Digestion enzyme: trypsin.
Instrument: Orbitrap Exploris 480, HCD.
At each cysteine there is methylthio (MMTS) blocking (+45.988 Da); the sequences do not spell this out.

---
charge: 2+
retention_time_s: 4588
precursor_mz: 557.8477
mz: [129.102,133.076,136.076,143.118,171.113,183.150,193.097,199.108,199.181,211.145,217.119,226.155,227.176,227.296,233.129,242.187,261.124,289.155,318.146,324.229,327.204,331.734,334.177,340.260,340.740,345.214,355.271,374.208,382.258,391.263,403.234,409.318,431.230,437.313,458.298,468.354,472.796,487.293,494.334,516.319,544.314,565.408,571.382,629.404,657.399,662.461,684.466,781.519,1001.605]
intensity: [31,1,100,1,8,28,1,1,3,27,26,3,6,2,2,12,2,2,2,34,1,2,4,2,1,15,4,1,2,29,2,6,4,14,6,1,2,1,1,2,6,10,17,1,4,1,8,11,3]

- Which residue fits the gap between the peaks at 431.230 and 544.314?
  gap=113.084; residue=leucine or isoleucine (L/I); residue mass=113.084

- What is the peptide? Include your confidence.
  IGYPIIIKPT, probability 99%

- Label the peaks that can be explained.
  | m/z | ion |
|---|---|
| 136.076 | Y immonium |
| 143.118 | a2 |
| 171.113 | b2 |
| 183.150 | int(PI-CO) |
| 199.108 | y2-H2O |
| 199.181 | int(II-CO) |
| 211.145 | int(PI) |
| 217.119 | y2 |
| 226.155 | int(KP) |
| 227.176 | int(II) |
| 233.129 | int(YP-CO) |
| 242.187 | int(IK) |
| 261.124 | int(YP) |
| 318.146 | int(GYP) |
| 324.229 | int(PII) |
| 327.204 | y3-H2O |
| 334.177 | b3 |
| 340.260 | int(III) |
| 345.214 | y3 |
| 355.271 | int(IIK) |
| 374.208 | int(YPI) |
| 382.258 | y7-H2O^2+ |
| 391.263 | y7^2+ |
| 403.234 | a4 |
| 431.230 | b4 |
| 437.313 | int(PIII) |
| 458.298 | y4 |
| 468.354 | int(IIIK) |
| 472.796 | y8^2+ |
| 487.293 | int(YPII) |
| 516.319 | a5 |
| 544.314 | b5 |
| 565.408 | int(PIIIK) |
| 571.382 | y5 |
| 629.404 | a6 |
| 657.399 | b6 |
| 662.461 | int(PIIIKP) |
| 684.466 | y6 |
| 781.519 | y7 |
| 1001.605 | y9 |

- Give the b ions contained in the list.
  b2, b3, b4, b5 and b6.

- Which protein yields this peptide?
  Methylcrotonoyl-CoA carboxylase subunit alpha, mitochondrial (MCCA, Q42523), residues 187 to 196 (not unique: other genes encoding it, 2).

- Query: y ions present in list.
  y2, y3, y4, y5, y6, y7, y8 and y9.